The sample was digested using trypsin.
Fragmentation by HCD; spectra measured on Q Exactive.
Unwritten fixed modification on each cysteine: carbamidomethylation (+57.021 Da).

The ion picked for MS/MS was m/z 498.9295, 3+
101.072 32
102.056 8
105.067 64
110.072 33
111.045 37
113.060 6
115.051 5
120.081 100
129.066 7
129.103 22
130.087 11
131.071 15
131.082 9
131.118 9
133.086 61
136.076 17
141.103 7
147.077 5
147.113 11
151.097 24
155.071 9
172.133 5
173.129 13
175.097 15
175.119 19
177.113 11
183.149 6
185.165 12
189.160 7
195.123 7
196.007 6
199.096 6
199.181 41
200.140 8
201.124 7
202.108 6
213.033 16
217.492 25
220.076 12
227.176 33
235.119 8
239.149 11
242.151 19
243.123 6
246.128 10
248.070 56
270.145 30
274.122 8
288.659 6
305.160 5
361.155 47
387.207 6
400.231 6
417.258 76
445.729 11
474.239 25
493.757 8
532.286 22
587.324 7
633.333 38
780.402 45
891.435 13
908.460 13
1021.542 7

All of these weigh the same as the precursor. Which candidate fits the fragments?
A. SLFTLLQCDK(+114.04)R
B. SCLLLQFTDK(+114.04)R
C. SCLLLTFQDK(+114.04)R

B. Per candidate, the matched b and y ions number 4 for A, 11 for B and 9 for C.

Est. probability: 99%
Labelled peaks:
immonium Q	101.072
immonium F	120.081
y1	175.119
internal-LL-CO	199.181
a2	220.076
internal-LL	227.176
internal-LQ	242.151
internal-CL-CO	246.128
b2	248.070
internal-CL	274.122
b3	361.155
internal-CLL	387.207
y2-NH3	400.231
y2	417.258
y6-H2O 2+	445.729
b4	474.239
y3	532.286
b5	587.324
y4	633.333
y5	780.402
y6-NH3	891.435
y6	908.460
y7	1021.542